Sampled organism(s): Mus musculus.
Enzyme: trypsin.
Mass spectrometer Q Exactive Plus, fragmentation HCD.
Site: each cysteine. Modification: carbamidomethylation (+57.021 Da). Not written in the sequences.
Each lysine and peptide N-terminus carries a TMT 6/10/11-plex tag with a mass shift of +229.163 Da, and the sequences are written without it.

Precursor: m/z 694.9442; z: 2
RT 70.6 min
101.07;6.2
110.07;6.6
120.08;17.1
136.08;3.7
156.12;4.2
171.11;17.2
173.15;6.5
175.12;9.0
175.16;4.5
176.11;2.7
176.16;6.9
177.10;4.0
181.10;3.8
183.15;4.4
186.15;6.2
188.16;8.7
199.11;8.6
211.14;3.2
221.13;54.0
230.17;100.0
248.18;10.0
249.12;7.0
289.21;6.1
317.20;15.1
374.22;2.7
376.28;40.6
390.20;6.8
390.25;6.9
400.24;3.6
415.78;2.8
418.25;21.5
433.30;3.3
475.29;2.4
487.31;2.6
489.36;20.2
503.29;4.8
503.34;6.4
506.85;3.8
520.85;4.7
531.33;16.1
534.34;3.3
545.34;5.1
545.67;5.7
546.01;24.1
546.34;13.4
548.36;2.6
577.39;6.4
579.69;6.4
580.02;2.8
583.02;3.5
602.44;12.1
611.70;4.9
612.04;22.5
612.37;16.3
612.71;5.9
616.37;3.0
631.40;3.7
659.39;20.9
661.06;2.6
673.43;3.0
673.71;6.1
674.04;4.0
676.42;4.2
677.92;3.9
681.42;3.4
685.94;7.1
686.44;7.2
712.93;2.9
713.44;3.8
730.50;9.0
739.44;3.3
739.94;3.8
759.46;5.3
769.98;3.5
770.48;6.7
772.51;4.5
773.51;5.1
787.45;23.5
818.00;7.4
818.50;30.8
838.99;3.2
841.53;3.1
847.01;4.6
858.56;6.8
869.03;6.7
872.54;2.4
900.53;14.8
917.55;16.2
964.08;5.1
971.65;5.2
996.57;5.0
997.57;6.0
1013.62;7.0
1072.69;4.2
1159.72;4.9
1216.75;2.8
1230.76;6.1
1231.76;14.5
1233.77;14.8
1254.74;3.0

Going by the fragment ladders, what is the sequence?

The neutral mass calculated from the precursor m/z 694.9442 and charge 2+ is 1387.874 Da.

Reading from the C-terminal end, the y series starts at water plus a proton (19.018):
y1 376.28: +357.26 = K(+229.16)
y2 489.36: +113.08 = L/I
y3 602.44: +113.08 = L/I
y4 730.50: +128.06 = Q
y5 858.56: +128.06 = Q
y6 971.65: +113.09 = L/I
y7 1072.69: +101.04 = T
Mass difference, last y ion to MH+: 316.19 = S with the terminal +229.16

b series, N-terminal end first, starting from the mass of a proton (1.007):
b1 317.20: +316.19 = S with the terminal +229.16
b2 418.25: +101.05 = T
b3 531.33: +113.08 = L/I
b4 659.39: +128.06 = Q
b5 787.45: +128.06 = Q
b6 900.53: +113.08 = L/I
b7 1013.62: +113.09 = L/I
From the last b ion up to MH+ less water: 357.25 = K(+229.16)

Assigned peptide STLQQLLK, theoretical mass 1387.880 Da. Telling L from I takes more than these masses.

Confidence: 0.99
Labelled peaks: 101.07 = imm Q; 230.17 = intact tag; 289.21 = a1; 317.20 = b1; 376.28 = y1; 390.25 = a2; 400.24 = b2-H2O; 418.25 = b2; 489.36 = y2; 503.34 = a3; 531.33 = b3; 602.44 = y3; 631.40 = a4; 659.39 = b4; 685.94 = precursor-H2O++; 686.44 = precursor-NH3++; 730.50 = y4; 759.46 = a5; 787.45 = b5; 841.53 = y5-NH3; 858.56 = y5; 872.54 = a6; 900.53 = b6; 971.65 = y6; 1013.62 = b7; 1072.69 = y7